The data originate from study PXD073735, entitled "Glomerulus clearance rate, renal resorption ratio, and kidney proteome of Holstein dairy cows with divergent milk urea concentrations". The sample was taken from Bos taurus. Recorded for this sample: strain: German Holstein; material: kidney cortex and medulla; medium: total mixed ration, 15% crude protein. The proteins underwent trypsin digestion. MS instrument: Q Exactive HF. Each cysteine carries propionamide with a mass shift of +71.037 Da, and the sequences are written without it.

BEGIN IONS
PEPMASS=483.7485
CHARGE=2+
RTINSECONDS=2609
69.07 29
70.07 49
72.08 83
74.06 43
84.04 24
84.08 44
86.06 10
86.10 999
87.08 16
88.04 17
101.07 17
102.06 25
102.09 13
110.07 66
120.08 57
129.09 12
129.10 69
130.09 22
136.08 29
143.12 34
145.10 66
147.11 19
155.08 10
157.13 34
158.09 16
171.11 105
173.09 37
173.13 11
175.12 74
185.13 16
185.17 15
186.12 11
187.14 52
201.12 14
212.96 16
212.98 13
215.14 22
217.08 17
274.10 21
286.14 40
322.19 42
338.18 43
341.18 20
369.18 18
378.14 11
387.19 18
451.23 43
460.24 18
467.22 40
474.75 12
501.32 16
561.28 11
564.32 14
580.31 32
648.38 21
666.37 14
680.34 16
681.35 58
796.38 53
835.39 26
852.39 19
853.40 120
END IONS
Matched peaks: {"y1": 147.11, "y4": 580.31, "y5": 681.35, "y5^2": 341.18, "y6": 796.38, "y7": 853.40, "b2": 171.11, "b3": 286.14, "b4": 387.19, "y1-18": 129.10, "y1-17": 130.09, "y7-18": 835.39, "b4-18": 369.18, "a2": 143.12, "p-18^2": 474.75, "int(DT)": 217.08, "int(GDT)": 274.10, "imm(T)": 74.06, "imm(K-17)": 84.08, "imm(L/I)": 86.10, "imm(D)": 88.04}
Putative peptide: IGDTW[+31.9898]SKK (confidence 85%)
Elemental formula: C42H67N11O15; Calculated monoisotopic mass: 965.4818 Da; Precursor error: +0.7 ppm; Organism: Bos taurus; Neutral mass: 965.482 Da; Stretches of unproven order: W5-K7